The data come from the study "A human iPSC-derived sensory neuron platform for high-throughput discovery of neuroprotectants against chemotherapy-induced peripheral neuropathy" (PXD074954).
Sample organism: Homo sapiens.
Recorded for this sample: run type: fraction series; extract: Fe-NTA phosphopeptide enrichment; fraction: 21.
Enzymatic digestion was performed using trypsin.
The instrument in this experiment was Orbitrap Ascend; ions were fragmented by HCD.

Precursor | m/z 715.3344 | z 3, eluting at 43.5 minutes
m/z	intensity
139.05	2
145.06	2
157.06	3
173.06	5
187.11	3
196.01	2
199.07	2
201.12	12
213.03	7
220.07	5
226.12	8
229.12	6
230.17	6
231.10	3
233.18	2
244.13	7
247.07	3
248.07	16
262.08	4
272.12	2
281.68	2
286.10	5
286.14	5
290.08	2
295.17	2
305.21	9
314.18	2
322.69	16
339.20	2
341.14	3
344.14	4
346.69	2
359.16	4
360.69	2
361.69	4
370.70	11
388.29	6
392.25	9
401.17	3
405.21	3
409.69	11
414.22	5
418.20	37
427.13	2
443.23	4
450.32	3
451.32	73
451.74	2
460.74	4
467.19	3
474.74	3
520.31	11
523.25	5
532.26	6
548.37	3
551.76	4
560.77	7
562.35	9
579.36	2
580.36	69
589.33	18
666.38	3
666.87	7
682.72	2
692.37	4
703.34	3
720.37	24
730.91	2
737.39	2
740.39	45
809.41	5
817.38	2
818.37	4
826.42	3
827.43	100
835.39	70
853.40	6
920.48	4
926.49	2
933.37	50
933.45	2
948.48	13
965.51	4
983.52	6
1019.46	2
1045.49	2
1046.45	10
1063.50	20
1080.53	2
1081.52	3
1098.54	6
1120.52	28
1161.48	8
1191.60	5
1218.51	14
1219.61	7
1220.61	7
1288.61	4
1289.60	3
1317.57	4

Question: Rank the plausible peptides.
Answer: (tmtpro)-SQS(ph)MDIDGVSC(cam)EK(tmtpro)
Confidence in the match: 99%

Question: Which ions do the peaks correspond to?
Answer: 827.43 [y4] | 451.32 [y1] | 835.39 [b5-H3PO4] | 580.36 [y2] | 933.37 [b5] | 740.39 [y3] | 1120.52 [b8-H3PO4] | 720.37 [b4-H3PO4] | 1063.50 [b7-H3PO4] | 589.33 [b3-H3PO4] | 248.07 [int SC(cam)] | 1218.51 [b8] | 948.48 [b6-H3PO4] | 201.12 [int DI-CO] | 520.31 [b2] | 370.70 [y3 2+] | 1046.45 [b6] | 562.35 [y2-H2O] | 392.25 [b1] | 305.21 [tag ion] | 1161.48 [b7] | 226.12 [int GVS-H2O] | 244.13 [int GVS] | 983.52 [y6] | 1098.54 [y7] | 229.12 [int DI] | 809.41 [y4-H2O] | 286.14 [int IDG] | 173.06 [int DG] | 414.22 [y4 2+] | 220.07 [int SC(cam)-CO] | 965.51 [y6-H2O] | 359.16 [int DGVS] | 1317.57 [b9] | 361.69 [y3-H2O 2+] | 262.08 [int C(cam)E-CO] | 344.14 [int DID] | 187.11 [int VS] | 405.21 [y4-H2O 2+] | 1081.52 [y7-NH3] | 401.17 [int DIDG] | 247.07 [int MD] | 926.49 [y5] | 290.08 [int C(cam)E] | 145.06 [int DG-CO] | 281.68 [y2-H2O 2+] | 272.12 [int DGV] | 1080.53 [y7-H2O]

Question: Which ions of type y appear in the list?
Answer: y1, y2, y3, y4, y5, y6 and y7.

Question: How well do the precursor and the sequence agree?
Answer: We calculate m/z 715.3347, so the error is -0.5 ppm.

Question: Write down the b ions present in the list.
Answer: b1, b2, b5, b6, b7, b8 and b9.